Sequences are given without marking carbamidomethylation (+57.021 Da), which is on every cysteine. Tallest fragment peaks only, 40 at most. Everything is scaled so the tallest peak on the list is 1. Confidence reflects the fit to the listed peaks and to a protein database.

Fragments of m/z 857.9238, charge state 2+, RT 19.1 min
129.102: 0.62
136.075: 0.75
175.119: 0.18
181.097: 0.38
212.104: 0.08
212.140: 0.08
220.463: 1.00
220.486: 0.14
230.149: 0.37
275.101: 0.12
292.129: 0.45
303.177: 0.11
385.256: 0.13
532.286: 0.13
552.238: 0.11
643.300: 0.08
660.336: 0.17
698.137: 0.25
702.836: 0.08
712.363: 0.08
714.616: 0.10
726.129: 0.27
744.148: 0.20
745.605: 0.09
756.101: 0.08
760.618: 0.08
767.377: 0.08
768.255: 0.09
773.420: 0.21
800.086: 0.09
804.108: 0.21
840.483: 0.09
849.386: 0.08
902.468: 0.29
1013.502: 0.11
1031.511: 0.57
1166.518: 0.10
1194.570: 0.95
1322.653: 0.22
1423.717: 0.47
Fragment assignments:
- y(1) +R, 175.119
- y(3) +AG, 303.177
- y(5) +QT, 532.286
- y(6) +Q, 660.336
- y(7) +L, 773.420
- y(8) +E, 902.468
- y(9) +E, 1031.511
- y(10) +Y, 1194.570
- y(11) +K, 1322.653
- y(12) +T, 1423.717
- y(12)++, 712.363
- b(2) +YQ, 292.129
- y(9)-H2O, 1013.502
- y(13)-H2O++, 767.377
- b(2)-NH3, 275.101
- int(TK-H2O), 212.140
- int(TK), 230.149
- immonium Y, 136.075
First choice: YQTKYEELQQTAGR (high)
PTMs: none; Mass error: +0.5 ppm; Bonds covered: 10 of 13; Source protein: Keratin, type II cytoskeletal 5 (KRT5, P13647); Location: 361-374; Taxon: Homo sapiens; Neutral mass: 1713.833 Da; Residues whose order the peaks leave open: Y1-Q2, Q10-T11, A12-G13

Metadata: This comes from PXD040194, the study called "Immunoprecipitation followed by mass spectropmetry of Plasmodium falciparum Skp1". The sample under study is from Plasmodium falciparum 3D7. Proteolysis was carried out with trypsin. Acquisition details: instrument Q Exactive HF, fragmentation HCD.